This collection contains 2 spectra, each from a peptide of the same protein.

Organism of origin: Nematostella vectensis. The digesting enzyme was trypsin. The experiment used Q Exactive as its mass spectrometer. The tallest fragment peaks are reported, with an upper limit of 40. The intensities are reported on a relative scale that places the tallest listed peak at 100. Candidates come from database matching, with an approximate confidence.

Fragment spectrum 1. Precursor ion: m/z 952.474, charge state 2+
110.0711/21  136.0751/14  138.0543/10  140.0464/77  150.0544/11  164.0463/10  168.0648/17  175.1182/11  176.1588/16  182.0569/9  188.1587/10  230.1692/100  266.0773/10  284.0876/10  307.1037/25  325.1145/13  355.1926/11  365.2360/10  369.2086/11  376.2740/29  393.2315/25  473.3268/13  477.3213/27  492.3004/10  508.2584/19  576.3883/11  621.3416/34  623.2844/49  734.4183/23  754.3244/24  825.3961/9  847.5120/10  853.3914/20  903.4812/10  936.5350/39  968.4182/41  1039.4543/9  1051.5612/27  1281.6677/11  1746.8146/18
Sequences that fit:
1) [+229.1629]-YDDMVN[+0.9840]AMSAVTK[+229.1629] | 90%
Marked peaks: 136.0751 Imm-Y; 230.1692 whole tag; 365.2360 a1; 376.2740 y1; 393.2315 b1; 477.3213 y2; 508.2584 b2; 576.3883 y3; 623.2844 b3; 754.3244 b4; 825.3961 a5; 853.3914 b5; 936.5350 y7; 968.4182 b6; 1039.4543 b7; 1051.5612 y8; 1281.6677 y10

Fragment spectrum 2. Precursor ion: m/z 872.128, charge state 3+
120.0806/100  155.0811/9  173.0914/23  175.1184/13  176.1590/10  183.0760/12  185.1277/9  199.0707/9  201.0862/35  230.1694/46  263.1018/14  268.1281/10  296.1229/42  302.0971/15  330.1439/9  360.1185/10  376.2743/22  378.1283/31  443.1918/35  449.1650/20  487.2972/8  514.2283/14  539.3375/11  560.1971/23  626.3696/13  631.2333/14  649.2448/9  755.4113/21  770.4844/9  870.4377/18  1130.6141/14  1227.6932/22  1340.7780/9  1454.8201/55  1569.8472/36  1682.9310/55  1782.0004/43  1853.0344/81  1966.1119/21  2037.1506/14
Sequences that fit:
1) EAFDDAIAVLDNLK[+229.1629]DESYK[+229.1629] | 99%
Marked peaks: 120.0806 Imm-F; 173.0914 a2; 183.0760 b2-H2O; 185.1277 internal AI; 201.0862 b2; 230.1694 whole tag; 263.1018 internal FD; 302.0971 internal DDA; 330.1439 b3-H2O; 376.2743 y1; 378.1283 internal FDD; 449.1650 internal AFDD; 539.3375 y2; 560.1971 b5-H2O; 626.3696 y3; 631.2333 b6-H2O; 649.2448 b6; 755.4113 y4; 870.4377 y5; 1227.6932 y6; 1340.7780 y7; 1454.8201 y8; 1569.8472 y9; 1682.9310 y10; 1782.0004 y11; 1853.0344 y12; 1966.1119 y13; 2037.1506 y14

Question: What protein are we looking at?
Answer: 14-3-3 domain-containing protein (NEMVEDRAFT_v1g165473, A7S252).

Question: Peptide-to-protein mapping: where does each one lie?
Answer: YDDMVNAMSAVTK (27-39), EAFDDAIAVLDNLKDESYK (202-220).

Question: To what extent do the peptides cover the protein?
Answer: Sequence coverage is 13% (32 of 248 residues).